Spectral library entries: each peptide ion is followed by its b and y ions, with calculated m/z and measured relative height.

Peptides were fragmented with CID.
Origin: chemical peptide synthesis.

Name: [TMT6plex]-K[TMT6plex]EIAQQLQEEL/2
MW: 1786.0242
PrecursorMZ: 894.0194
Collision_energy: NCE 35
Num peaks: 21
390.187 10 y3
514.829 50 b5^2
518.246 20 y4
578.858 290 b6^2
587.428 60 b1
631.330 20 y5
635.400 420 b7^2
699.429 609 b8^2
716.471 70 b2
759.388 40 y6
763.951 969 b9^2
828.472 999 b10^2
829.555 969 b3
900.592 60 b4
958.484 10 y8
1028.651 130 b5
1071.568 10 y9
1156.709 140 b6
1200.611 20 y10
1269.793 140 b7
1397.852 30 b8

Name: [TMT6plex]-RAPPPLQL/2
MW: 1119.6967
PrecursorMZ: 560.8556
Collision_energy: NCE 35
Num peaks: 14
260.160 20 y2
326.211 60 b4^2
374.737 120 b5^2
386.271 80 b1
431.279 150 b6^2
457.308 110 b2
470.297 20 y4
495.308 999 b7^2
554.361 20 b3
567.350 40 y5
651.414 20 b4
664.403 200 y6
735.440 30 y7
861.551 180 b6

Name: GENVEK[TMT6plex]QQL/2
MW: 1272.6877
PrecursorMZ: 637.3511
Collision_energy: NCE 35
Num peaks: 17
260.160 80 y2
301.114 70 b3
373.242 20 y4^2
388.219 90 y3
400.183 150 b4
443.745 50 b6^2
487.298 80 y6^2
507.775 180 b7^2
529.225 140 b5
544.319 250 y7^2
571.804 999 b8^2
608.840 30 y8^2
745.477 310 y4
874.520 420 y5
886.483 430 b6
973.588 60 y6
1014.542 420 b7

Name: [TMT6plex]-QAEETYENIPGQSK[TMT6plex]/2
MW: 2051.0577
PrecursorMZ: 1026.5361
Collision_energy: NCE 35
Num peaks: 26
358.229 20 b1
376.276 30 y1
429.266 20 b2
463.308 50 y2
558.308 80 b3
591.366 10 y3
648.388 30 y4
687.351 90 b4
745.441 999 y5
747.885 10 y11^2
788.399 100 b5
858.525 70 y6
951.462 60 b6
972.568 110 y7
1080.505 130 b7
1101.610 80 y8
1194.548 330 b8
1264.673 70 y9
1307.632 629 b9
1365.721 80 y10
1461.706 10 b11
1494.764 80 y11
1589.765 40 b12
1623.806 20 y12
1676.797 20 b13
1694.844 40 y13